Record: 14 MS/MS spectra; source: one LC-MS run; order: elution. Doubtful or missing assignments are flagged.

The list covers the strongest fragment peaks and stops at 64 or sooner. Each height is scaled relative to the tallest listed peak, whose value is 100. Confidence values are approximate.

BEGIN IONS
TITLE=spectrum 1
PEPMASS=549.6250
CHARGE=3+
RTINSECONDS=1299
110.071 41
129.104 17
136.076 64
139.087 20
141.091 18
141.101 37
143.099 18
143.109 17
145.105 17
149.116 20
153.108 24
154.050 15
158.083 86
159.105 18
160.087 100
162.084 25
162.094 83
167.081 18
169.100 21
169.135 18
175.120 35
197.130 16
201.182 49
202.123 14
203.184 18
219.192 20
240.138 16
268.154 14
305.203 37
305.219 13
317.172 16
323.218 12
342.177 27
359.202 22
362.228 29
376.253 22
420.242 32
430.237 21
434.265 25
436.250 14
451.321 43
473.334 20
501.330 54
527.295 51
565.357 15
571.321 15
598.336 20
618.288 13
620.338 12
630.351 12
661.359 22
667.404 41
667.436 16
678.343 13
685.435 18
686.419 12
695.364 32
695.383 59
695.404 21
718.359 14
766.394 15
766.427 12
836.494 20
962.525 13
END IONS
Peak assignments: none made
Peptide call: unassigned

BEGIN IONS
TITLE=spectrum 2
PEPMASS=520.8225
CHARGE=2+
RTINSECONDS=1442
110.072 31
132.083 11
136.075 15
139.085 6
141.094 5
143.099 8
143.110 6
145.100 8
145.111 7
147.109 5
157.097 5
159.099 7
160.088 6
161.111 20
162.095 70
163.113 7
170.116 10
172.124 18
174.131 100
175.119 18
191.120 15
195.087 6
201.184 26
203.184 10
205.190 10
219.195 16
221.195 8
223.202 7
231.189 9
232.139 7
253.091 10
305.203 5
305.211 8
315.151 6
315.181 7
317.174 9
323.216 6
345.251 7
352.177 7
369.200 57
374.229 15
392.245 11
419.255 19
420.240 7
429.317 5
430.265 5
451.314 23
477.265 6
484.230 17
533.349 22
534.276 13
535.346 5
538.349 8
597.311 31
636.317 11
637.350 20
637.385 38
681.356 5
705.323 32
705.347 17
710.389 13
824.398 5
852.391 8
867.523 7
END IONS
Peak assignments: none made
Peptide call: unassigned

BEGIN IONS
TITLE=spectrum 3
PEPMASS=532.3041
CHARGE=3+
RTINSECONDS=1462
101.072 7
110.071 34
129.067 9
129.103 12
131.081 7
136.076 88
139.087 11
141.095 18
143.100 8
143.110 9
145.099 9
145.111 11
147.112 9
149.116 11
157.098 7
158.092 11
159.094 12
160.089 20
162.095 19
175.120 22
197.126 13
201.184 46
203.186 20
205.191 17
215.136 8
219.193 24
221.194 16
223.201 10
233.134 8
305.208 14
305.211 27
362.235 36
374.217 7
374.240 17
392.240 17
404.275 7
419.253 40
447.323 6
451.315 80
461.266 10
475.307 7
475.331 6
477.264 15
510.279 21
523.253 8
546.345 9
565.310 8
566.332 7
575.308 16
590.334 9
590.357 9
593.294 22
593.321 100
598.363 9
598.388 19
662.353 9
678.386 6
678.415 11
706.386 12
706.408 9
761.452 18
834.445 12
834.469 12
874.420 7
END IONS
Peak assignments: 451.32 (y1) | 598.39 (y2) | 761.45 (y3) | 392.24 (b1) | 593.32 (b3) | 706.41 (b4) | 834.47 (b5) | 461.27 (b2-H2O) | 575.31 (b3-H2O) | 678.42 (a4) | 101.07 (Q immonium) | 136.08 (Y immonium) | 305.21 (whole tag)
Peptide call: [iTRAQ8plex]-SSNLQYFK[iTRAQ8plex]
ID confidence: good

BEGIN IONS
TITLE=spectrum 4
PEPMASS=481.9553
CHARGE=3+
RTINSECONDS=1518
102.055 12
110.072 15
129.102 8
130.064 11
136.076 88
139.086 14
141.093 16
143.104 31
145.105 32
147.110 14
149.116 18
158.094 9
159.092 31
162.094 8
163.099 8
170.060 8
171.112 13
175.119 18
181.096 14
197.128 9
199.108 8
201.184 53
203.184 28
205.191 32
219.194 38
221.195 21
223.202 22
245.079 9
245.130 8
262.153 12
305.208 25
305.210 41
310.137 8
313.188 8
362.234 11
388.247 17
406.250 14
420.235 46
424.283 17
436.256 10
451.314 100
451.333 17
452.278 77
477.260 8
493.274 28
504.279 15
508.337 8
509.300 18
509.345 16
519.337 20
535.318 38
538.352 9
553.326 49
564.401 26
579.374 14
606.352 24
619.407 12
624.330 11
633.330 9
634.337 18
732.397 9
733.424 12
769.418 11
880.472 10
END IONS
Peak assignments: 451.31 (y1) | 564.40 (y2) | 452.28 (b1) | 553.33 (b2) | 880.47 (b5) | 535.32 (b2-H2O) | 733.42 (b4-H2O) | 424.28 (a1) | 102.06 (E immonium) | 305.21 (whole tag)
Peptide call: [iTRAQ8plex]-FTPTELK[iTRAQ8plex]
ID confidence: tentative

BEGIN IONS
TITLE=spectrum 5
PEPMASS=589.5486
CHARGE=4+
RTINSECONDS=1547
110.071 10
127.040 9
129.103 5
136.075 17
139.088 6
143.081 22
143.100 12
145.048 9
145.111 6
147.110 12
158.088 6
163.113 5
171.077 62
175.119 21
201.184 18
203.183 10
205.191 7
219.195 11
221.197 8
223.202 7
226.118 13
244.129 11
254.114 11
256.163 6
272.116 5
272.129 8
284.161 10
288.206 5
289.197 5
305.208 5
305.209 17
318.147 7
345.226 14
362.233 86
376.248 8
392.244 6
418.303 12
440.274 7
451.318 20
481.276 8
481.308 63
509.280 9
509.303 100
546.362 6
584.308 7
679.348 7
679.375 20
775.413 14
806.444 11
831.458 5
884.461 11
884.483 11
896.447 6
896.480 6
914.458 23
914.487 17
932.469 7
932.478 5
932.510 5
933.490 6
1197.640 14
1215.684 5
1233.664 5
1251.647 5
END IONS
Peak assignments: none made
Peptide call: no reliable match

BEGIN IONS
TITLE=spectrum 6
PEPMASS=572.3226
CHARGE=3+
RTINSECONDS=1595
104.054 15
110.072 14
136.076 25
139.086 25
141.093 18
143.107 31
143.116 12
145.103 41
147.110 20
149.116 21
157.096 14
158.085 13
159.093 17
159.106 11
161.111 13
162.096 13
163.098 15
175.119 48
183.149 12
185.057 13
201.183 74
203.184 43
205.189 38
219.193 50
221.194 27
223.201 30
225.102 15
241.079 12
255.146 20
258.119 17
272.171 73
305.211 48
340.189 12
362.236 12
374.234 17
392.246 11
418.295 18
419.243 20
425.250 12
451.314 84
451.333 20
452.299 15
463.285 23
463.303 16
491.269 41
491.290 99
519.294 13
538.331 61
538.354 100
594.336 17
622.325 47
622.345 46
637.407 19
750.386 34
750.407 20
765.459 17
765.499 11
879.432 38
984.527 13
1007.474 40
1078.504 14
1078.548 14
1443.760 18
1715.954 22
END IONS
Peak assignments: 451.31 (y1) | 538.35 (y2) | 637.41 (y3) | 765.46 (y5) | 491.29 (b1) | 622.33 (b2) | 750.39 (b3) | 879.43 (b4) | 1007.47 (b6) | 1078.55 (b7) | 374.23 (y5-H2O^2) | 463.30 (a1) | 594.34 (a2) | 104.05 (M immonium) | 159.09 (W immonium) | 305.21 (whole tag)
Peptide call: [iTRAQ8plex]-WMQEAGAVSK[iTRAQ8plex]
ID confidence: good

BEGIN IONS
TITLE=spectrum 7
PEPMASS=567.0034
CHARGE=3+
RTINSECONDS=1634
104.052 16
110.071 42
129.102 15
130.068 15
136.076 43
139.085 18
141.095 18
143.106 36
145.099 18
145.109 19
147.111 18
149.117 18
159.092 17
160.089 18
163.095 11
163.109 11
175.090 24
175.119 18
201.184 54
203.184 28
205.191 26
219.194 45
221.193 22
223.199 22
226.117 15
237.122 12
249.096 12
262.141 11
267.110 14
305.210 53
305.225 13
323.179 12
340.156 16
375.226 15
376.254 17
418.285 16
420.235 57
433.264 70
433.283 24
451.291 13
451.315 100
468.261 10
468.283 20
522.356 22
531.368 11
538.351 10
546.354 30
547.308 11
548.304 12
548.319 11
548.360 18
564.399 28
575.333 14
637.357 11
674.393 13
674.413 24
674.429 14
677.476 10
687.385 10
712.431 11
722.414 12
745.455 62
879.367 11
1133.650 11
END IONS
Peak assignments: 451.32 (y1) | 712.43 (y3) | 433.26 (b1) | 546.35 (b2) | 674.41 (b3) | 745.46 (b4) | 305.21 (whole tag)
Peptide call: [iTRAQ8plex]-QLQAIEFNK[iTRAQ8plex]
ID confidence: fair

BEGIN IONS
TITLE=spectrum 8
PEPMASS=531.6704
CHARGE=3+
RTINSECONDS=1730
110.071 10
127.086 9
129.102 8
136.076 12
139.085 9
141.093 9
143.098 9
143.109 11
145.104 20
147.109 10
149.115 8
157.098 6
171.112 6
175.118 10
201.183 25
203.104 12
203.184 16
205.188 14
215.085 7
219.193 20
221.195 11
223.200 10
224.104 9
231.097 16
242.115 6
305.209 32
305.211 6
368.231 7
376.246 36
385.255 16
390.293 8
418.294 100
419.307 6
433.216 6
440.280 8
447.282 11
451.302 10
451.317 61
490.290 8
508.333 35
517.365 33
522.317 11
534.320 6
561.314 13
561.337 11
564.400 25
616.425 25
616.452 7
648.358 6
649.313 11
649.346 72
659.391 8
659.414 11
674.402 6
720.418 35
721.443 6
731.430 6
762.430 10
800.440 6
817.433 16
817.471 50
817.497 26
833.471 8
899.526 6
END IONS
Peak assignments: 451.32 (y1) | 564.40 (y2) | 418.29 (b1) | 659.41 (b4) | 305.21 (whole tag)
Peptide call: [iTRAQ8plex]-IPSGLQELK[iTRAQ8plex]
ID confidence: speculative

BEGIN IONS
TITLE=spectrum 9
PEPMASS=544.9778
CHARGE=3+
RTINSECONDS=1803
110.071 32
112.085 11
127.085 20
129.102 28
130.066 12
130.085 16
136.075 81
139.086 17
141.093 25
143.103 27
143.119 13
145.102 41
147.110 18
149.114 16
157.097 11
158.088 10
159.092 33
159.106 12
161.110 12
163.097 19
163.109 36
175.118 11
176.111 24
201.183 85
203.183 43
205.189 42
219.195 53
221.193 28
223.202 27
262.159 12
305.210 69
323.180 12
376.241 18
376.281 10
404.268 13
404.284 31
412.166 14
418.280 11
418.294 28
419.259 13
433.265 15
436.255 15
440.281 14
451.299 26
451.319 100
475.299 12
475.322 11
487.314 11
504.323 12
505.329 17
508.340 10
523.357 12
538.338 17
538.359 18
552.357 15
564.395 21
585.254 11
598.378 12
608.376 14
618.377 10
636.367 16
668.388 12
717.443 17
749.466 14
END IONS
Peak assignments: 451.32 (y1) | 538.36 (y2) | 418.29 (b1) | 505.33 (b2) | 636.37 (b3) | 749.47 (b4) | 487.31 (b2-H2O) | 608.38 (a3)
Peptide call: [iTRAQ8plex]-LSMINTMSK[iTRAQ8plex]
ID confidence: fair

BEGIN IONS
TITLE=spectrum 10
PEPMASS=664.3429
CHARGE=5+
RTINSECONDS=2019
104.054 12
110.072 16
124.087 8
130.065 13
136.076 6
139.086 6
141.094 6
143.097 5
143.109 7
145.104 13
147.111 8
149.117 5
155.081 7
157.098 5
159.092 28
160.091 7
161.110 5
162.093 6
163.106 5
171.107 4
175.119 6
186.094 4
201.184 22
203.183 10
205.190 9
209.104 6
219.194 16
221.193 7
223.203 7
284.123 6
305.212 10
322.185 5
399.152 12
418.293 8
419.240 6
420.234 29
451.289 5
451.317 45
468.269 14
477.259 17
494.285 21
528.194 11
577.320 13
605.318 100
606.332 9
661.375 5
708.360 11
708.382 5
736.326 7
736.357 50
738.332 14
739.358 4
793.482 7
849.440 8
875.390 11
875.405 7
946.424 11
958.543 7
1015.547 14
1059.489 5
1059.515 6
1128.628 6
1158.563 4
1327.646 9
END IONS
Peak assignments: 451.32 (y1) | 420.23 (b1) | 477.26 (b2) | 605.32 (b3) | 736.36 (b4) | 849.44 (b5) | 1327.65 (b22^2) | 577.32 (a3) | 708.36 (a4) | 155.08 (PG internal) | 209.10 (HA internal) | 284.12 (PGE internal) | 322.19 (LHA internal) | 399.15 (PGED internal) | 419.24 (PLHA internal) | 528.19 (PGEDE internal) | 104.05 (M immonium) | 110.07 (H immonium) | 305.21 (whole tag)
Peptide call: [iTRAQ8plex]-DGQMLPGEDEPLHALVTANTMENVK[iTRAQ8plex]
ID confidence: good

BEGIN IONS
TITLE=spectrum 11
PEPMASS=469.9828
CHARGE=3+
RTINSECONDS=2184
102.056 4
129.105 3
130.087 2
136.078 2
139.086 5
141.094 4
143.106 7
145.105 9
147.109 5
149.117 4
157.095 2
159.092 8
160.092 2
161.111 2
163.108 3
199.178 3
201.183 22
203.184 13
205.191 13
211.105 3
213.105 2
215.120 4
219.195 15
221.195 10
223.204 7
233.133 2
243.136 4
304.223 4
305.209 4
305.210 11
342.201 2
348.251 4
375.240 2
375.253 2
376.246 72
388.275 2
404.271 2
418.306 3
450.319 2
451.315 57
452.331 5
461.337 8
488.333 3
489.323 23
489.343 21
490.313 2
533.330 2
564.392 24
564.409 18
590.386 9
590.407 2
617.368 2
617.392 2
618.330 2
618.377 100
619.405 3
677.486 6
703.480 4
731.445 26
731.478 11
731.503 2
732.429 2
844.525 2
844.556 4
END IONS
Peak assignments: 451.32 (y1) | 564.41 (y2) | 677.49 (y3) | 376.25 (b1) | 489.34 (b2) | 618.38 (b3) | 844.56 (b5) | 348.25 (a1) | 461.34 (a2) | 590.39 (a3) | 243.14 (IE internal) | 102.06 (E immonium) | 305.21 (whole tag)
Peptide call: [iTRAQ8plex]-AIELLLK[iTRAQ8plex]
ID confidence: fair

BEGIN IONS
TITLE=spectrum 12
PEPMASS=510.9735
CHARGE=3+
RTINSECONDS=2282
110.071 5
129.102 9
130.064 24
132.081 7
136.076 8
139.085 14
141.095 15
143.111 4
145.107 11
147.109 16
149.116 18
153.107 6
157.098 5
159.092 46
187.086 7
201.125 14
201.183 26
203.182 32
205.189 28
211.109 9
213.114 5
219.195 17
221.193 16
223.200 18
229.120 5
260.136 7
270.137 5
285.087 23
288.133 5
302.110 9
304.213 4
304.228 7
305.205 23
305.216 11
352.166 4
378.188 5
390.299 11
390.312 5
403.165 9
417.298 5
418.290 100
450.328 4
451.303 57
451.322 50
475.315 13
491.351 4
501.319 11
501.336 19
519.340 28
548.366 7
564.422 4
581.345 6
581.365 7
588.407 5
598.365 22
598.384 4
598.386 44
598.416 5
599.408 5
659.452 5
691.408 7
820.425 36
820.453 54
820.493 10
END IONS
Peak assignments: 451.32 (y1) | 598.39 (y2) | 418.29 (b1) | 519.34 (b2) | 820.45 (b4) | 581.37 (y2-NH3) | 501.34 (b2-H2O) | 390.30 (a1) | 491.35 (a2) | 159.09 (W immonium)
Peptide call: [iTRAQ8plex]-LTWDIFK[iTRAQ8plex]
ID confidence: fair

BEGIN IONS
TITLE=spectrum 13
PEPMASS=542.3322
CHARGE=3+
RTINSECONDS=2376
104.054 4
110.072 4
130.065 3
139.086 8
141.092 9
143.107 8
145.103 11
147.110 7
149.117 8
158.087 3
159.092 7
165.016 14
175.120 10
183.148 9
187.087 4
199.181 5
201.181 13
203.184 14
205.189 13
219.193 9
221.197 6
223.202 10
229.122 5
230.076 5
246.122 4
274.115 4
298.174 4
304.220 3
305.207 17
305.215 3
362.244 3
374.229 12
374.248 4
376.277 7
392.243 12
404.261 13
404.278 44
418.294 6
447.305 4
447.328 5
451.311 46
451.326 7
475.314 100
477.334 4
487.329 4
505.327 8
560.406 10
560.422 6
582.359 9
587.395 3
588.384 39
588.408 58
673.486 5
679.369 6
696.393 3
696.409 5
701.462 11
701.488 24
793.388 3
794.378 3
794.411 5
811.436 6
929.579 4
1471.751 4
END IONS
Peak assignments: none made
Peptide call: no reliable match

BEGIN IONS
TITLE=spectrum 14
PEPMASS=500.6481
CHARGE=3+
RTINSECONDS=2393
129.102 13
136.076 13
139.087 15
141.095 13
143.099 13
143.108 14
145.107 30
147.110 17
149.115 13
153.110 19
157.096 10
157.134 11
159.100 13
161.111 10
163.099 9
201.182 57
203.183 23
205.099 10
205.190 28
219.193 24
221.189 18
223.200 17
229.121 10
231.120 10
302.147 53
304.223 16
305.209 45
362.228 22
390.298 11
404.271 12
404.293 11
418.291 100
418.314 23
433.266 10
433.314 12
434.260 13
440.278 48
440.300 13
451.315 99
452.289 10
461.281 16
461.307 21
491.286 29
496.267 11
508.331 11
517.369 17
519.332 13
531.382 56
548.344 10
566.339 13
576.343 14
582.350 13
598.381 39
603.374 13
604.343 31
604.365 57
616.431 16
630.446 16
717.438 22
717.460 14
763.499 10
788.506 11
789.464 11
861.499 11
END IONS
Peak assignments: 451.32 (y1) | 598.38 (y2) | 418.29 (b1) | 789.46 (b6) | 390.30 (a1)
Peptide call: [iTRAQ8plex]-IGGISGIFK[iTRAQ8plex]
ID confidence: speculative

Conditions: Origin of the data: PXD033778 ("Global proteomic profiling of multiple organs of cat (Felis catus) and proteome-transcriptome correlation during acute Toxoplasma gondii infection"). Derived from Felis catus. Sample conditions: time: 7 days post-infection. Proteolysis: trypsin. Spectra from TripleTOF 5600.